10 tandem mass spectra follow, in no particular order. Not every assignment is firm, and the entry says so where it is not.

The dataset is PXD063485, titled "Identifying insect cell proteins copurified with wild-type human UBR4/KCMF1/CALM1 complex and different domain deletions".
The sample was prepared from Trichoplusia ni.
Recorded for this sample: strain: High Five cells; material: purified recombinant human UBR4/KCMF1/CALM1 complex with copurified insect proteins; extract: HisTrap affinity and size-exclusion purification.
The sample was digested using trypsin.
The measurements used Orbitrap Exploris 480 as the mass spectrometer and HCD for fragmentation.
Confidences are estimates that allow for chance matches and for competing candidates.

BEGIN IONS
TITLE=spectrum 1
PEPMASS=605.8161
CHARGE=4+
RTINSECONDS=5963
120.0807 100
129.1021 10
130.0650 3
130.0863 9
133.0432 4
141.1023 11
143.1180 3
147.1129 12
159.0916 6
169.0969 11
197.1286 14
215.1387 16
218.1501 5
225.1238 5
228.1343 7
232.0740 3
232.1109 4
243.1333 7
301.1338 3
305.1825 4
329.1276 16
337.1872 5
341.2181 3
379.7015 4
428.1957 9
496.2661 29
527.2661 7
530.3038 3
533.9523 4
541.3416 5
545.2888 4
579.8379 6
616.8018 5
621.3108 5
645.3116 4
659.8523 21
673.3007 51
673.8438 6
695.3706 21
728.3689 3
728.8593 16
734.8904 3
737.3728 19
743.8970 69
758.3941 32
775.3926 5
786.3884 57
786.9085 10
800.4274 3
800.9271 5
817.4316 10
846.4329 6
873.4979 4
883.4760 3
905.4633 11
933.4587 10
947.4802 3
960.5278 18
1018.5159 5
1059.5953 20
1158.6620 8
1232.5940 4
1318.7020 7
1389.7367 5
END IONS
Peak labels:
ion	m/z
y1 +K	147.11
y7	873.50
y8 +S	960.53
y9 +V	1059.60
y9^2+	530.30
y10 +V	1158.66
y10^2+	579.84
y11 +C[Carbamidomethyl]	1318.70
y11^2+	659.85
y12 +A	1389.74
y12^2+	695.37
y13^2+ +P	743.90
y13^3+	496.27
y14^2+ +F	817.43
y14^3+	545.29
b6	673.30
b7 +I	786.39
b8 +F	933.46
y1-H2O	129.10
y1-NH3	130.09
y13-H2O^2+	734.89
a6	645.31
a7	758.39
a8	905.46
int. PA-CO	141.10
int. PA	169.10
int. AC[Carbamidomethyl]	232.07
int. PAC[Carbamidomethyl]	329.13
int. PAC[Carbamidomethyl]V	428.20
int. PAC[Carbamidomethyl]VV	527.27
imm. F	120.08
imm. C(cam)	133.04
imm. W	159.09
Plausible peptides: {"DRSAWGIFPAC[Carbamidomethyl]VVSLRPC[Carbamidomethyl]TVK isolated at M+1": 0.99}
Mods: carbamidomethylation on C11 and carbamidomethylation on C18; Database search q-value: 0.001; Measured neutral mass: 2419.235 Da (M+1 peak)

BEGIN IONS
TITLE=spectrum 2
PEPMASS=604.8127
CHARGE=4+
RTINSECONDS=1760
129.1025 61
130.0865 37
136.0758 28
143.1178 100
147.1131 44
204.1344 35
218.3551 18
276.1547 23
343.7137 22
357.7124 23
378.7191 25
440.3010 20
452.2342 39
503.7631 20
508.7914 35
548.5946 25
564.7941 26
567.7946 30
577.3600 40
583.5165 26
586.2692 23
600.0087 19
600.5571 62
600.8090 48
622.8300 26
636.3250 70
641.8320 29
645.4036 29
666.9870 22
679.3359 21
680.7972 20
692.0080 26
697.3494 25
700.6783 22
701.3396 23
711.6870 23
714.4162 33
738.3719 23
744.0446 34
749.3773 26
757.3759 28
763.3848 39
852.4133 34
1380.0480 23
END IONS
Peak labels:
ion	m/z
y1 +K	147.11
y2 +G	204.13
y6	645.40
y11^2+	641.83
y17^3+	711.69
y18^3+ +L	749.38
b3 +[Carbamidomethyl]-LLR	440.30
b4 +H	577.36
b5 +H	714.42
b5^2+	357.71
b7^2+ +YE	503.76
b8^2+ +Q	567.79
b9^2+ +H	636.33
b12^3+ +QED	548.59
b15^3+ +QAR	666.99
b16^3+ +T	700.68
b17^3+ +L	738.37
b18^3+ +G	757.38
y1-H2O	129.10
y1-NH3	130.09
y7-NH3^2+	378.72
y10-NH3^2+	564.79
y12-NH3^2+	697.35
a1	143.12
precursor-NH3^4+	600.56
imm. Y	136.08
precursor-NH3^4+ isotope	600.81
Plausible peptides: {"[Carbamidomethyl]-LLRHHYEQHQEDQARTLGK": 0.80, "LLRH[Carbamidomethyl]HYEQHQEDQARTLGK": 0.05}
Measured neutral mass: 2415.222 Da

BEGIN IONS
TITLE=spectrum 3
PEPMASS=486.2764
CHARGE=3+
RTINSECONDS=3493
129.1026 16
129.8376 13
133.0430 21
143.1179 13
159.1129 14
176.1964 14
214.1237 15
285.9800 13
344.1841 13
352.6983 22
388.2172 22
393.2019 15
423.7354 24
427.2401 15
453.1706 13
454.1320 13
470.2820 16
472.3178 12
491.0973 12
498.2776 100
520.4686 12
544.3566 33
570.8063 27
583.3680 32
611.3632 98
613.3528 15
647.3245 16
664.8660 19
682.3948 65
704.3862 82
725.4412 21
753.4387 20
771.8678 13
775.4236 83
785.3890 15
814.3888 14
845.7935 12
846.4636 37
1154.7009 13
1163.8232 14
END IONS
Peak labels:
ion	m/z
y3^2+ +LGK	159.11
y5 +AR	544.36
y6 +C[Carbamidomethyl]	704.39
y6^2+	352.70
y7 +A	775.42
y7^2+	388.22
y8 +A	846.46
y8^2+	423.74
b4	427.24
b4^2+	214.12
b5 +A	498.28
b6 +L	611.36
b7 +A	682.39
b8 +A	753.44
b11^2+ +C[Carbamidomethyl]AR	570.81
y1-H2O	129.10
y6-NH3^2+	344.18
a5	470.28
a6	583.37
a8	725.44
imm. C(cam)	133.04
Plausible peptides: {"[Carbamyl]-VRAGALAAC[Carbamidomethyl]ARLGK": 0.80}
Measured neutral mass: 1455.807 Da

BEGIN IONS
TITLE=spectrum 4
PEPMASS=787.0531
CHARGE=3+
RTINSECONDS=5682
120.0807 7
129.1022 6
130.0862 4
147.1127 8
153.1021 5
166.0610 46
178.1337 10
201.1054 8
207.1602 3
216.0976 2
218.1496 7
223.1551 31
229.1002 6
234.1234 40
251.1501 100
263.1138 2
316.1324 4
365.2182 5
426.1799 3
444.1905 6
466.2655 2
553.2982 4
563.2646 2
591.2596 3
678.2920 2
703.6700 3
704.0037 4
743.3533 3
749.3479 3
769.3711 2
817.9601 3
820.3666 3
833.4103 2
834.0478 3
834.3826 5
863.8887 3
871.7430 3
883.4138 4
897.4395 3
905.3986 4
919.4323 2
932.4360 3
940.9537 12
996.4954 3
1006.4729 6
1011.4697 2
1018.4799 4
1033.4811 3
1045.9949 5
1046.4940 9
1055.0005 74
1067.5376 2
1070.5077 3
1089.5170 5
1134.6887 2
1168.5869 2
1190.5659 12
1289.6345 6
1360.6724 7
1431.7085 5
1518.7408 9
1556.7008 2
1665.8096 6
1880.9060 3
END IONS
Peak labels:
ion	m/z
y1 +K	147.11
y2 +A	218.15
y3 +F	365.22
y4 +T	466.27
y5 +S	553.30
y8 +NSE[Cation:Na]	905.40
y9 +L	1018.48
y10 +A	1089.52
y11 +T	1190.57
y12 +V	1289.63
y13 +A	1360.67
y14 +A	1431.71
y15 +S	1518.74
y16 +F	1665.81
y16^2+	833.41
y17^2+ +Q	897.44
y18 +S	1880.91
y18^2+	940.95
y19^2+ +M	1006.47
y20^2+ +P	1055.00
y20^3+	703.67
b2 +LH	251.15
b10	1070.51
y1-H2O	129.10
y1-NH3	130.09
y18-NH3^2+	932.44
y20-H2O^2+	1045.99
y20-NH3^2+	1046.49
a2	223.16
int. PM-CO	201.11
int. SQ	216.10
int. PM	229.10
int. PMS	316.13
int. PMSQ	444.19
int. PMSQF	591.26
int. PMSQFS	678.29
imm. F	120.08
y20^3+ isotope	704.00
Plausible peptides: {"LHPMSQFSAAVTALNSESTFAK with a sodium ion in place of a proton (+21.982 Da) (unlocalised)": 0.90}
Measured neutral mass: 2358.137 Da

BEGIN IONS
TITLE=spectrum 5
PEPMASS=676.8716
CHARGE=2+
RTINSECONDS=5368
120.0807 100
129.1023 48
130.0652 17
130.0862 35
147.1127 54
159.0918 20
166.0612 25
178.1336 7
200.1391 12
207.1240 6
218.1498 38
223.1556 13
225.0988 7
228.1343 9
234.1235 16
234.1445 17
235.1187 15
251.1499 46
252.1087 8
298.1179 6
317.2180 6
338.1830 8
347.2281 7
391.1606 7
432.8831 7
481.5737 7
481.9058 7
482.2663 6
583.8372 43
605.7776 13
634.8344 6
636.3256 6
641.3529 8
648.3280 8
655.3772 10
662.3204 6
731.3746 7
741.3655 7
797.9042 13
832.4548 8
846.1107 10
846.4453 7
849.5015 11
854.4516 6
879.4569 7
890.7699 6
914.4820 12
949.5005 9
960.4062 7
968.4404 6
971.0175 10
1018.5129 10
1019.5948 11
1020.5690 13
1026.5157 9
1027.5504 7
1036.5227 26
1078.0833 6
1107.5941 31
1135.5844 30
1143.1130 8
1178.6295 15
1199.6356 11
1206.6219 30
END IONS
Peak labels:
ion	m/z
y1 +K	147.11
y2 +A	218.15
y3 +V	317.22
y8	849.50
y10 +GL	1019.59
y11^2+ +F	583.84
y12^2+ +D	641.35
b4	391.16
b7 +LAR	731.37
b9 +AF	949.50
b10 +S	1036.52
b11 +V	1135.58
b12 +A	1206.62
y1-H2O	129.10
y1-NH3	130.09
y2-H2O	200.14
y8-NH3	832.45
b10-H2O	1018.51
a11	1107.59
a12	1178.63
imm. F	120.08
Plausible peptides: {"ADFGLARAFSVAK": 0.99}
Mods: none; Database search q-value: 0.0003; Measured neutral mass: 1351.729 Da

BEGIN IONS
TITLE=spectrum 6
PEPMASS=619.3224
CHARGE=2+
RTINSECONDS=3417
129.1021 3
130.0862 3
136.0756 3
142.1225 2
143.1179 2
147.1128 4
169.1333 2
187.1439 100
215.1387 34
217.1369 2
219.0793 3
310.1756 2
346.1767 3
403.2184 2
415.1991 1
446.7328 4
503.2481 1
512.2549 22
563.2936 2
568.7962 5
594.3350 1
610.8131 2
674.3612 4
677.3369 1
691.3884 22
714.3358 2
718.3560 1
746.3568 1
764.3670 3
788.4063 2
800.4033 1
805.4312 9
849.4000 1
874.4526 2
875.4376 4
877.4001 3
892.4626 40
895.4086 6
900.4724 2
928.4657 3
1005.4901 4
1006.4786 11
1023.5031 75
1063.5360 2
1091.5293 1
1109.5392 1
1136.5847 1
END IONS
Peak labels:
ion	m/z
y1 +K	147.11
y2 +Y	310.18
y4 +RQ	594.34
y5 +P	691.39
y6 +N	805.43
y6^2+	403.22
y7 +S	892.46
y7^2+	446.73
y8 +M	1023.50
y8^2+	512.25
y9 +I	1136.58
y9^2+	568.80
b2 +TI	215.14
b3 +M	346.18
b7	800.40
b8 +Q	928.47
b9 +Y	1091.53
y1-H2O	129.10
y1-NH3	130.09
y5-NH3	674.36
y6-NH3	788.41
y7-H2O	874.45
y7-NH3	875.44
y8-H2O	1005.49
y8-NH3	1006.48
y8-H2O^2+	503.25
b4-H2O	415.20
a2	187.14
a8	900.47
a9	1063.54
precursor-NH3^2+	610.81
int. MS	219.08
imm. Y	136.08
Plausible peptides: {"TIMSNPRQYK": 0.99}
Mods: none; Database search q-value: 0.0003; Measured neutral mass: 1236.630 Da

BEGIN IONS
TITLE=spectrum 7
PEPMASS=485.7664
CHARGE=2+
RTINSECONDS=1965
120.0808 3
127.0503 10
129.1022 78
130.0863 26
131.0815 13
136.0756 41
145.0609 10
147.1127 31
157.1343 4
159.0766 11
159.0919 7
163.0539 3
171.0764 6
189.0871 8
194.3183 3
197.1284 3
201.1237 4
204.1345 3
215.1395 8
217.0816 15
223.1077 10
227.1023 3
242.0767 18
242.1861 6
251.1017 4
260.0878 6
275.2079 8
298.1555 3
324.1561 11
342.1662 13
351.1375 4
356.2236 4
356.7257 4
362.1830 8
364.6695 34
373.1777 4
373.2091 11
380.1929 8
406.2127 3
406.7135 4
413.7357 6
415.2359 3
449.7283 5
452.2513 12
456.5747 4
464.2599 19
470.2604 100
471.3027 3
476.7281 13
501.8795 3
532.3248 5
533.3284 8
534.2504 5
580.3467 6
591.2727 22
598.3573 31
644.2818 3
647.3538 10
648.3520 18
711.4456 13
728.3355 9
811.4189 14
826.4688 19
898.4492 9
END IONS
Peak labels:
ion	m/z
y1 +K	147.11
y3 +PE	373.21
y4 +P	470.26
y5 +K	598.36
y6 +L	711.45
y6^2+	356.22
y7 +D	826.47
y7^2+	413.74
b1 +[Carbamyl]-T	145.06
b2 +D	260.09
y1-H2O	129.10
y1-NH3	130.09
y4-H2O	452.25
y5-H2O	580.35
b2-H2O	242.08
int. PPE	324.16
Plausible peptides: {"[Carbamyl]-TDLKPPEK": 0.90}
Mods: carbamylation on the N-terminus; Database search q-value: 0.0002; Measured neutral mass: 969.518 Da

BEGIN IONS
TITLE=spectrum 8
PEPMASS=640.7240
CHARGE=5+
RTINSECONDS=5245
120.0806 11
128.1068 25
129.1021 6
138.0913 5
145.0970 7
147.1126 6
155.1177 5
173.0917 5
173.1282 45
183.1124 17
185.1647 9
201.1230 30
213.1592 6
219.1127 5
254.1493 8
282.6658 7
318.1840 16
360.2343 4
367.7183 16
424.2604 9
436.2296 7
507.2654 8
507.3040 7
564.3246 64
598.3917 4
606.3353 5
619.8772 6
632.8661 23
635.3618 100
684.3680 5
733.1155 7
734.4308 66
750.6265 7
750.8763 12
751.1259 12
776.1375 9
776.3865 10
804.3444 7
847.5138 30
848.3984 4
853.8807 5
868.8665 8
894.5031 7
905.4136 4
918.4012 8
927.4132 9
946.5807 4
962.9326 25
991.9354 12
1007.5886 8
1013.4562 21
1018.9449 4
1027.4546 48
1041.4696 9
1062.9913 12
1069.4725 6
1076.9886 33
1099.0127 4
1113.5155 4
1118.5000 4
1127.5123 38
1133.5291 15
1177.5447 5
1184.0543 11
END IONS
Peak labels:
ion	m/z
y1 +K	147.11
y3 +GR	360.23
y4 +F	507.30
y5 +G	564.32
y5^2+	282.67
y6 +A	635.36
y6^2+	318.18
y7 +V	734.43
y7^2+	367.72
y8 +L	847.51
y8^2+	424.26
y9 +V	946.58
b2 +VT	201.12
b18^2+	1062.99
b19^2+ +E	1127.51
y1-H2O	129.10
b2-H2O	183.11
b3-H2O	254.15
b19-H2O^2+	1118.50
a2	173.13
int. TA-CO	145.10
int. TA	173.09
int. VL-CO	185.16
int. VL	213.16
int. AF	219.11
imm. F	120.08
Plausible peptides: {"VTAFVPRDGC[Carbamidomethyl]LNH[Carbamidomethyl]IEENDEVLVAGFGRK": 0.20, "VTAFVPRDGC[Carbamidomethyl]LNHIE[Carbamidomethyl]ENDEVLVAGFGRK": 0.05, "VTAFVPRDGC[Carbamidomethyl]LNHIEE[Carbamidomethyl]NDEVLVAGFGRK": 0.05}
Measured neutral mass: 3198.584 Da

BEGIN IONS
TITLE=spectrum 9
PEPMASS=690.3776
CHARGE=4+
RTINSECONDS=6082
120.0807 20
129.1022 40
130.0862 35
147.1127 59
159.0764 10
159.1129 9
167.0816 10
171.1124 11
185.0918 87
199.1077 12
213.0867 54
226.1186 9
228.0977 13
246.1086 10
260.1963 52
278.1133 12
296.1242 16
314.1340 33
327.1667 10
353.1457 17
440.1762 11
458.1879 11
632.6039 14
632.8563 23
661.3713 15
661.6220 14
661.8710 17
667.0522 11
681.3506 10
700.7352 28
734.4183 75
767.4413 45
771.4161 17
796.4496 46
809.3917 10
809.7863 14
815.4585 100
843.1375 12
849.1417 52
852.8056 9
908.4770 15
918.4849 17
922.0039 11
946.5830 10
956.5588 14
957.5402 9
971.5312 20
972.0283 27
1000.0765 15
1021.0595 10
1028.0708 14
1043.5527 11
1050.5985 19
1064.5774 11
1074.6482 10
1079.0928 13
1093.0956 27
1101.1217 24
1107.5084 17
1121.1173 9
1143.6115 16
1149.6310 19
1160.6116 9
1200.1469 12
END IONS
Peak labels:
ion	m/z
y1 +K	147.11
y2 +L	260.20
y8	946.58
y9 +Q	1074.65
y17^2+	956.56
y18^2+ +S	1000.08
y18^3+	667.05
y19^2+ +T	1050.60
y19^3+	700.74
y20^2+ +T	1101.12
y20^3+	734.42
y21^3+ +V	767.44
y22^3+ +S	796.45
y23^3+ +G	815.46
y24^3+ +T	849.14
y25^4+ +P	661.37
b2 +DP	213.09
b3 +T	314.13
b5 +GS	458.19
y1-H2O	129.10
y1-NH3	130.09
b3-H2O	296.12
b4-H2O	353.15
b5-H2O	440.18
a2	185.09
int. TG	159.08
int. PT-CO	171.11
int. PT	199.11
int. TGS-H2O	228.10
int. TGS	246.11
imm. F	120.08
y25^4+ isotope	661.62
y25^4+ 2nd isotope	661.87
Plausible peptides: {"DPTGSVTTSPIRAASEIQAFRNVVLK isolated at M+1": 0.90}
Mods: none; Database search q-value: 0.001; Measured neutral mass: 2757.481 Da (M+1 peak)

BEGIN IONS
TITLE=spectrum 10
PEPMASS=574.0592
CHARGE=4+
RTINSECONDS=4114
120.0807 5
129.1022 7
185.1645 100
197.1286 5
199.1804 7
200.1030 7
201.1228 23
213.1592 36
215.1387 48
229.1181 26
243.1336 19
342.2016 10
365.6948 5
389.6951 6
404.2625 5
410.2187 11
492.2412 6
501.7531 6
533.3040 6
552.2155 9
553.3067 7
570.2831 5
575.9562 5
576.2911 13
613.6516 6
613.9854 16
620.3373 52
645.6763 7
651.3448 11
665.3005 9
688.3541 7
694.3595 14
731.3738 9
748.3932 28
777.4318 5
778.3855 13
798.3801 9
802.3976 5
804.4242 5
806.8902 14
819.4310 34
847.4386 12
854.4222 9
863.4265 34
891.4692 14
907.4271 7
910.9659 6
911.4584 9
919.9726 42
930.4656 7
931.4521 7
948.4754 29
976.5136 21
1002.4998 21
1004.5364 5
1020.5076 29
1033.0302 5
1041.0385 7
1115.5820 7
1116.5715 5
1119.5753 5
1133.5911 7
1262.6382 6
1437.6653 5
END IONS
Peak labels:
ion	m/z
y3 +RTK	404.26
y4 +E	533.30
y5 +S	620.34
y6 +Q	748.39
y7 +A	819.43
y7^2+	410.22
y8 +E	948.48
y14^2+	806.89
y15^2+ +L	863.43
y15^3+	575.96
y16^2+ +L	919.97
y16^3+	613.65
y17^2+ +I	976.51
y17^3+	651.34
y18^2+ +E	1041.04
y18^3+	694.36
b2 +IV	213.16
b3 +E	342.20
y1-H2O	129.10
y6-NH3	731.37
y6-H2O^2+	365.69
y7-NH3	802.40
y8-H2O	930.47
y8-NH3	931.45
y14-NH3^2+	798.38
y15-H2O^2+	854.42
y16-H2O^2+	910.97
y16-NH3^2+	911.46
a2	185.16
int. AQ	200.10
int. VE-CO	201.12
int. EI-CO	215.14
int. VE	229.12
int. EI	243.13
Plausible peptides: {"IVEILLNH[Carbamidomethyl]GADIEAQSERTK": 0.60, "IVEILLNHGAD[Carbamidomethyl]IEAQSERTK": 0.10}
Measured neutral mass: 2292.208 Da